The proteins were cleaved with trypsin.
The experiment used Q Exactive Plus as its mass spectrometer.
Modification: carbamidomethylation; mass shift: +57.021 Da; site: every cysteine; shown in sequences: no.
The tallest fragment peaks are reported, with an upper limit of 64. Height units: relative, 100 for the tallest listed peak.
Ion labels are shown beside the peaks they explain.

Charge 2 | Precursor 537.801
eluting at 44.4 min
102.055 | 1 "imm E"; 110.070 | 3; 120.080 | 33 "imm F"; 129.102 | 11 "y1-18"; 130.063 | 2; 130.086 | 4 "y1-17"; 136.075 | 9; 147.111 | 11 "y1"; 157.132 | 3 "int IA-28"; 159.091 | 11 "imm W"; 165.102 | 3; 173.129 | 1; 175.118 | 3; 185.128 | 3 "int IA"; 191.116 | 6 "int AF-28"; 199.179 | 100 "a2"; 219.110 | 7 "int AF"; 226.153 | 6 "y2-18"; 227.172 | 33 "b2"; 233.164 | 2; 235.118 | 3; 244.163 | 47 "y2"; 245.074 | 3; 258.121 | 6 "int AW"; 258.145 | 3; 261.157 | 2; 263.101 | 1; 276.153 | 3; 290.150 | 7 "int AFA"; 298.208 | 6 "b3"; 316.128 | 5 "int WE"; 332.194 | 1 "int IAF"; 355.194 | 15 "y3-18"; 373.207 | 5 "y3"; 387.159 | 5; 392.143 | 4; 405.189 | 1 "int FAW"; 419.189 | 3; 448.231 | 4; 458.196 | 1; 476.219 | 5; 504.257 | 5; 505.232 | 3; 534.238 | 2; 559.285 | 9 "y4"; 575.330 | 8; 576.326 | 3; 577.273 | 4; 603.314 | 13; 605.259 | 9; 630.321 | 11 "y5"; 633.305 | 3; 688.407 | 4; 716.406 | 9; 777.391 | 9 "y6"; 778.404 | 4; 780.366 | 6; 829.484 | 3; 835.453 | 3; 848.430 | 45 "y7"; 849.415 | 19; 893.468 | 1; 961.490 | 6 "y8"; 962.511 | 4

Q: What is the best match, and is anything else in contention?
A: IIAFAWEPK, 0.99

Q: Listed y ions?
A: y1, y2, y3, y4, y5, y6, y7 and y8.

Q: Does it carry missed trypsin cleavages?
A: Zero.

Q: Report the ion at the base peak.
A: mz=199.179; ion=a2; description=the first 2 residues (II), charge 1+, minus CO